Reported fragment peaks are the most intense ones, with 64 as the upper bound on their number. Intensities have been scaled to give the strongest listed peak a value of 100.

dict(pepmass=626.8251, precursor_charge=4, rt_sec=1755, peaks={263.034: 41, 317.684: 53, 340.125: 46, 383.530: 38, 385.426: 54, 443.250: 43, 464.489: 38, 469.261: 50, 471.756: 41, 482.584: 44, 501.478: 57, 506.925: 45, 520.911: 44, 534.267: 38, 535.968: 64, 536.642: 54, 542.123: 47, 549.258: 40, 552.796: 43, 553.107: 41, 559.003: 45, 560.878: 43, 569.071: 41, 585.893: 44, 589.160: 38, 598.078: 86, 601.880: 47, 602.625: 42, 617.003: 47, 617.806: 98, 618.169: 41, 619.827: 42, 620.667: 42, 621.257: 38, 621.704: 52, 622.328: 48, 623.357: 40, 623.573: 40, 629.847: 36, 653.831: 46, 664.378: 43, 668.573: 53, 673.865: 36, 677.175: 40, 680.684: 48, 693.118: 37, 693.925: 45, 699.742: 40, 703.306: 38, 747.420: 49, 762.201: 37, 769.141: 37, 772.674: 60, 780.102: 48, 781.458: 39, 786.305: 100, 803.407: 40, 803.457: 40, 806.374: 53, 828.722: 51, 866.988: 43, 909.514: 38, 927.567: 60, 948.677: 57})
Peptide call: SHDSSTNGLISFIKQQRDTKLE (0.90)
PTMs: none | Theoretical neutral mass: 2503.2667 Da | Intensity explained: 14% | Backbone bonds with an ion: 6 of 21 | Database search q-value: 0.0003 | Source protein: Glucose-6-phosphate isomerase (Gpi, P06745) | Residues: 537-558 | Taxon: Mus musculus | Order not fixed by the main ion series: S1-D3, T6-G8, I10-S11, I13-E22
Annotation: b(8) (786.305), y(13) 3+ (535.968), y(11) 3+ (469.261), prec-H2O 4+ (622.328), b(3) (340.125), y(17) 3+ (664.378), y(13) 2+ (803.457), y(10) 2+ (629.847)

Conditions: The sample material stems from Mus musculus. Recorded for this sample: material: liver; extract: endogenous peptide extract. The analysis was done without digesting the sample with a protease. MS used: timsTOF HT.